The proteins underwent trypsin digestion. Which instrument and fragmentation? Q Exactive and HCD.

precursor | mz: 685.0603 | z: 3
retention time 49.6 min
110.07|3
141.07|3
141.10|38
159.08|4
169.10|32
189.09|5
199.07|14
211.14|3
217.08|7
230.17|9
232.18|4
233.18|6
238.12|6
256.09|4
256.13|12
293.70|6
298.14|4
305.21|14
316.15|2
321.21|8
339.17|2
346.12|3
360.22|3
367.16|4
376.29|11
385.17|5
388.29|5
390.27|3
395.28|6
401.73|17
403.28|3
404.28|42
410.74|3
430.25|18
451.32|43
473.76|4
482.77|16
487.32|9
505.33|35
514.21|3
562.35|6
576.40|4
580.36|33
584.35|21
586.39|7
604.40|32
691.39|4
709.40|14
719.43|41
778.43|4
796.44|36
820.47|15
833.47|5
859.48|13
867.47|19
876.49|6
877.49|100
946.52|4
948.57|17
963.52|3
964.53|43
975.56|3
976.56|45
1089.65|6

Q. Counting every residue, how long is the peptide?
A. Residues: 14.

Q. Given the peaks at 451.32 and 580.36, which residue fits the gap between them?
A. The two peaks differ by 129.04; this matches glutamate (E), residue mass 129.04.

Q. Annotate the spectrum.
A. b6 (877.49), b7 (976.56), y6 (964.53), y1 (451.32), b1 (404.28), b4 (719.43), internal PA-28 (141.10), y4 (796.44), b2 (505.33), y2 (580.36), internal PA (169.10), b3 (604.40), y5 (867.47), a7 (948.57), y6^2 (482.77), b5 (820.47), internal DT-18 (199.07), intact tag (305.21), y3 (709.40), b6-18 (859.48), internal PAS (256.13), a1 (376.29), b2-18 (487.32), internal DT (217.08), b3-18 (586.39), internal PAS-18 (238.12), b8 (1089.65), y2-18 (562.35), internal DT-28 (189.09), internal PASE (385.17), a3 (576.40), internal TVD-18 (298.14), y6-18^2 (473.76), y6-18 (946.52), internal TG (159.08), y3-18 (691.39), y4-18 (778.43), internal PASEE (514.21), internal IP (211.14), internal TG-18 (141.07), internal SEE (346.12), internal TVD (316.15)

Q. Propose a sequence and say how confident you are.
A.
1. (tmtpro)-VTVDTGVIPASEEK(tmtpro)	high, 99%

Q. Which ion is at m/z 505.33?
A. m/z 505.33 is labelled b2, which refers to the first 2 residues (VT), charge 1+.

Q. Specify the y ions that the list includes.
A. y1, y2, y3, y4, y5 and y6.